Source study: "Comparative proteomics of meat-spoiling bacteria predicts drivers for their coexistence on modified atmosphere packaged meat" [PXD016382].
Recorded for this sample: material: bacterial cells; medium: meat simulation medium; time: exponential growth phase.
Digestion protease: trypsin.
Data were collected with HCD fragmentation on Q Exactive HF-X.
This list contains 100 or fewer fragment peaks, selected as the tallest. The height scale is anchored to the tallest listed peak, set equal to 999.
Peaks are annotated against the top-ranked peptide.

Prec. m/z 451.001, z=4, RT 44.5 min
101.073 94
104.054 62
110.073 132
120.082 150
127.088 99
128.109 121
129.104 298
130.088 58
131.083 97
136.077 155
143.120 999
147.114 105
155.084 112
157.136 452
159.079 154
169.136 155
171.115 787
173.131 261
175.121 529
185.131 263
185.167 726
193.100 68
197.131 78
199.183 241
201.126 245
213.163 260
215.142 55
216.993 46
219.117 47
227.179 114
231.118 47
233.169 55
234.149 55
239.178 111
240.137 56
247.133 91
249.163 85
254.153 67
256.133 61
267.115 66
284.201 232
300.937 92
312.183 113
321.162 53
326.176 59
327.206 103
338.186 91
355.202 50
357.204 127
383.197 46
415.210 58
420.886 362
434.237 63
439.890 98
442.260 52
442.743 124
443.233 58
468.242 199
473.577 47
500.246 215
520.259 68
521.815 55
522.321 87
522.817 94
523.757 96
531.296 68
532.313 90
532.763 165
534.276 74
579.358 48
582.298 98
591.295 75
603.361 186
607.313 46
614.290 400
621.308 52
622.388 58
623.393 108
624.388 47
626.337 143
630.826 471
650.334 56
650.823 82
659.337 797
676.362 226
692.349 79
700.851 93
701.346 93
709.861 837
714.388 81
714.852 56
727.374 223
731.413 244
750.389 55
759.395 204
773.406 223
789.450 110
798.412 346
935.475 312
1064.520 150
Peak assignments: 104.054 = imm. M | 110.073 = imm. H | 127.088 = int(GP-CO) | 131.083 = int(TG-CO) | 143.120 = a2+ | 155.084 = int(GP) | 157.136 = int(AI-CO) | 159.079 = int(TG) | 169.136 = int(PV-CO) | 171.115 = b2+ | 173.131 = int(VT-CO) | 175.121 = y1+ | 185.131 = int(AI) | 185.167 = int(IV-CO) | 197.131 = int(PV) | 201.126 = int(VT) | 213.163 = int(IV) | 254.153 = int(GPV) | 256.133 = int(TGP) | 284.201 = b3+ | 312.183 = y2+ | 326.176 = int(PVE) | 355.202 = int(VTGP) | 383.197 = int(GPVE) | 420.886 = y11+++ | 439.890 = y12+++ | 468.242 = y8++ | 473.577 = y13+++ | 500.246 = y4+ | 523.757 = y9-H2O++ | 532.763 = y9++ | 534.276 = int(PVEHA) | 582.298 = y10++ | 614.290 = y5+ | 630.826 = y11++ | 650.334 = y12-H2O++ | 650.823 = y12-NH3++ | 659.337 = y12++ | 700.851 = y13-H2O++ | 701.346 = y13-NH3++ | 709.861 = y13++ | 727.374 = y6+ | 750.389 = y14-H2O++ | 759.395 = y14++ | 798.412 = y7+ | 935.475 = y8+ | 1064.520 = y9+
ID: VAIVTGPVEHAINGMHR - almost certain, 99%
Monoisotopic mass: 1799.9465 Da
Intensity explained: 69%
Cleavages seen: 14 of 16
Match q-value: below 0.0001
Observed mass: 1799.975 Da
Residues whose order the peaks leave open: V1-A2, G14-M15